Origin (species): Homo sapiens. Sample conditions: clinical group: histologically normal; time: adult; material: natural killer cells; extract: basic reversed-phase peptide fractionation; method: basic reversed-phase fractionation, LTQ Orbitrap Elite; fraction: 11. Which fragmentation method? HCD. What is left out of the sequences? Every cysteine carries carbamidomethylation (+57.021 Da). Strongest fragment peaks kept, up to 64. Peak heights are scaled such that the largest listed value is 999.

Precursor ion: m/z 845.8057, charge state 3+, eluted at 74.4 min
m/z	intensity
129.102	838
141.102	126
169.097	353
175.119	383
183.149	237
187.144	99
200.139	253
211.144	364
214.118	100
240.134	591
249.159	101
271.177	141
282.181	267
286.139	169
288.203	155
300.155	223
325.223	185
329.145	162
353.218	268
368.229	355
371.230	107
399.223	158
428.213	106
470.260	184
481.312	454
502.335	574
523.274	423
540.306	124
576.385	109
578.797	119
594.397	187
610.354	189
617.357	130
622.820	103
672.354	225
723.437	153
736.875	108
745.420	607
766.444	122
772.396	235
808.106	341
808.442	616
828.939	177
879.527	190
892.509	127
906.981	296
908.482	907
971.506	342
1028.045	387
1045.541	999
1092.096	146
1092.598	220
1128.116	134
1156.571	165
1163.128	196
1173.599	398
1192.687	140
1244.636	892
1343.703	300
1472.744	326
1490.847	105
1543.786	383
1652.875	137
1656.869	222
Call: IPAAKLEGVLAEVAQHYQDTLIR (confidence 0.99)
Mods: none
Calculated mass: 2534.3857 Da
Mass error: +3.8 ppm
Matched intensity: 87%
Measured neutral mass: 2534.395 Da
Fragment ions: internal-PA-CO (141.102), internal-PA (169.097), y(1)+ (175.119), a(2)+ (183.149), internal-AK (200.139), b(2)+ (211.144), internal-PAA (240.134), y(2)-NH3+ (271.177), b(3)+ (282.181), internal-EGV (286.139), y(2)+ (288.203), internal-LEG (300.155), a(4)+ (325.223), b(4)+ (353.218), internal-PAAK (368.229), internal-KLE (371.230), internal-LEGV (399.223), internal-EVAQ (428.213), b(5)+ (481.312), y(4)+ (502.335), y(8)++ (523.274), b(6)-H2O+ (576.385), b(6)+ (594.397), internal-PAAKLE (610.354), y(5)+ (617.357), y(10)++ (622.820), y(11)++ (672.354), b(7)+ (723.437), y(12)++ (736.875), y(6)+ (745.420), y(13)++ (772.396), y(22)+++ (808.106), y(22)+++ iso1 (808.442), y(14)++ (828.939), b(9)+ (879.527), y(16)++ (906.981), y(7)+ (908.482), y(17)++ (971.506), y(18)++ (1028.045), y(8)+ (1045.541), y(19)++ (1092.096), y(19)++ iso1 (1092.598), y(9)-NH3+ (1156.571), y(21)++ (1163.128), y(9)+ (1173.599), b(12)+ (1192.687), y(10)+ (1244.636), y(11)+ (1343.703), y(12)+ (1472.744), b(15)+ (1490.847), y(13)+ (1543.786), y(14)+ (1656.869)